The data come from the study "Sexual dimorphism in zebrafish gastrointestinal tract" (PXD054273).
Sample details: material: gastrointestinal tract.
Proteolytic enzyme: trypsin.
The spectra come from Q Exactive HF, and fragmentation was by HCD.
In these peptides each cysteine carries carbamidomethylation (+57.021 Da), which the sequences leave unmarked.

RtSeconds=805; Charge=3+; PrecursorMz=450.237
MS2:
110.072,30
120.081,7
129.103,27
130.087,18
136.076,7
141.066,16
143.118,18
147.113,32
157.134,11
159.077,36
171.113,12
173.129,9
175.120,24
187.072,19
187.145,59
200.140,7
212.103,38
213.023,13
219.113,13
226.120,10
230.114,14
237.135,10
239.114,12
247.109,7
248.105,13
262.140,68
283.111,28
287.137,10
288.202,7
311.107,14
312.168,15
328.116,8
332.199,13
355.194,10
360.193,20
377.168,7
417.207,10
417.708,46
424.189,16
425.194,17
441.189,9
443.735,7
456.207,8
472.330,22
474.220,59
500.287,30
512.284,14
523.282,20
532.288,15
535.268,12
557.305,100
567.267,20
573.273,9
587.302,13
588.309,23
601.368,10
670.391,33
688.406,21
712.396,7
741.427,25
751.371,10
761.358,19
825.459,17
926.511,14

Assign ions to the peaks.
175.120 = y1 | 288.202 = y2 | 472.330 = y4 | 601.368 = y5 | 688.406 = y6 | 825.459 = y7 | 926.511 = y8 | 532.288 = y9 2+ | 355.194 = y9 3+ | 187.072 = b2 | 212.103 = b4 2+ | 670.391 = y6-H2O | 523.282 = y9-H2O 2+ | 159.077 = a2 | 110.072 = immonium H

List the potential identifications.
1) DAVHTHSEALLR (confidence 0.99)